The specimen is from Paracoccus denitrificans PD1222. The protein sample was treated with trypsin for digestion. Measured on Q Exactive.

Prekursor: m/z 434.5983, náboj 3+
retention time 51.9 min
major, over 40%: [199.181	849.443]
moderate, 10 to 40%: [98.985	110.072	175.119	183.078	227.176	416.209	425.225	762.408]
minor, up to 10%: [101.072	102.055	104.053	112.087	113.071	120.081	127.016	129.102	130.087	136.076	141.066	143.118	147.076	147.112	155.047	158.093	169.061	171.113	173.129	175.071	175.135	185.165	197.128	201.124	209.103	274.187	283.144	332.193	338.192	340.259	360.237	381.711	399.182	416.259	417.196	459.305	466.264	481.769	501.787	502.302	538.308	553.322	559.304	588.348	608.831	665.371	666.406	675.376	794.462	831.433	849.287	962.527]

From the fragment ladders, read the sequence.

Since the precursor at m/z 434.5983 has charge 3+, its neutral mass is 1300.773 Da.

y series from the C-terminal end, starting value H2O + H+ (19.018):
y1 175.119: +156.101 = R
y3 360.237: +185.118 = possibly G + K
y4 459.305: +99.068 = V
y5 588.348: +129.043 = E
y6 675.376: +87.028 = S
y7 762.408: +87.032 = S
y8 849.443: +87.035 = S
y9 962.527: +113.084 = L/I
From the final y ion to the full peptide (MH+): 339.25 = an open gap

Here is the b series, read from the N-terminus and starting from a proton (1.007):
b2 227.176: +226.169 = possibly L/I + L/I
b3 340.259: +113.083 = L/I

Reading, N- to C-terminus: [226.169 Da]LLSSSEV[185.118 Da]R (unresolved stretches are given as masses). Leu and Ile weigh the same, so both are written L.

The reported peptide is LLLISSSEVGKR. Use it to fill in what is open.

LL accounts for the 226.169 gap (calc. 226.168).
GK accounts for the 185.118 gap (calc. 185.116).
Its calculated mass is 1300.771 Da, and the precursor gives 1300.773.

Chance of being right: 0.99
Assigned peaks: 102.055 Imm-E, 112.087 Imm-R-NH3, 147.076 internal SS-CO, 158.093 y1-NH3, 173.129 internal IS-CO, 175.071 internal SS, 175.119 y1, 199.181 a2, 201.124 internal IS, 227.176 b2, 338.192 y6++, 340.259 b3, 360.237 y3, 381.711 y7++, 425.225 y8++, 459.305 y4, 481.769 y9++, 538.308 y10++, 588.348 y5, 675.376 y6, 762.408 y7, 831.433 y8-H2O, 849.443 y8, 962.527 y9